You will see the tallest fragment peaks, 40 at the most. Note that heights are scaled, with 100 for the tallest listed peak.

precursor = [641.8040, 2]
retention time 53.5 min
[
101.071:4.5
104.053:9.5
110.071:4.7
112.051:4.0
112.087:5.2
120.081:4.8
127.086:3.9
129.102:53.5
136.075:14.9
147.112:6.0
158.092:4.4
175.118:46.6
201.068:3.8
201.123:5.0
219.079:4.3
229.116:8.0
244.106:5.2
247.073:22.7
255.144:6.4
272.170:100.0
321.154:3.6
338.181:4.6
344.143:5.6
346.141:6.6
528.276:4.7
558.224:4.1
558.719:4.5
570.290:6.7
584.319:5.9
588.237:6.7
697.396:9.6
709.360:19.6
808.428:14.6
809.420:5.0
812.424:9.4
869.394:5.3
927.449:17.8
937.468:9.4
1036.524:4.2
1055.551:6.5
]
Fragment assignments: y_1 = 175.118, y_2 = 338.181, y_6 = 709.360, y_7 = 808.428, y_8 = 937.468, b_2 = 247.073, b_3 = 346.141, y_1-NH3 = 158.092, y_2-NH3 = 321.154, a_2 = 219.079, internal DVE = 344.143, imm M = 104.053, imm R-NH3 = 112.087, imm Y = 136.075
Sequence: MDVEVGSNLYR 0.99
Chemical formula: C54H87N15O19S
Calculated mass: 1281.6023 Da
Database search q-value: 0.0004
Protein: Uncharacterized protein (NITMOv2_2235, A0A0K2GCG4)
Protein's organism: Nitrospira moscoviensis

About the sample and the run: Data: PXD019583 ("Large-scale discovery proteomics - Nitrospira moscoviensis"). Origin (species): Nitrospira moscoviensis. Sample details: run type: fraction series; strain: M-1; genome: NZ_CP011801.1; material: cells; medium: NOB mineral salts medium with nitrite; setting: membrane bioreactor, steady state; extract: soluble protein fraction, high pH reversed-phase fractionated; fraction: high pH fraction 3. Enzyme: trypsin. Which instrument? Q Exactive.